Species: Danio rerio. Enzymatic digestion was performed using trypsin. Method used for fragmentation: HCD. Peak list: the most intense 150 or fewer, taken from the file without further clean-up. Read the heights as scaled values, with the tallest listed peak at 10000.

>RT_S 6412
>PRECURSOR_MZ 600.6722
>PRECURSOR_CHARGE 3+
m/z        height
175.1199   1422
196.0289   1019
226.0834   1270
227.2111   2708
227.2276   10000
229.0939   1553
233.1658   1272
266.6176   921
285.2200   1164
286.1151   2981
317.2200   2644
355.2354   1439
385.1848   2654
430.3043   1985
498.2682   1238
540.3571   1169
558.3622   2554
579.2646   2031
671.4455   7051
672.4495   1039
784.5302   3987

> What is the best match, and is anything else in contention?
{"NNGVLFENQLLQIGIK": 0.99}

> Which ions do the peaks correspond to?
229.0939: b(2) | 286.1151: b(3) | 317.2200: y(3) | 355.2354: int QLL | 385.1848: b(4) | 430.3043: y(4) | 498.2682: b(5) | 558.3622: y(5) | 671.4455: y(6) | 672.4495: y(6) iso1 | 784.5302: y(7)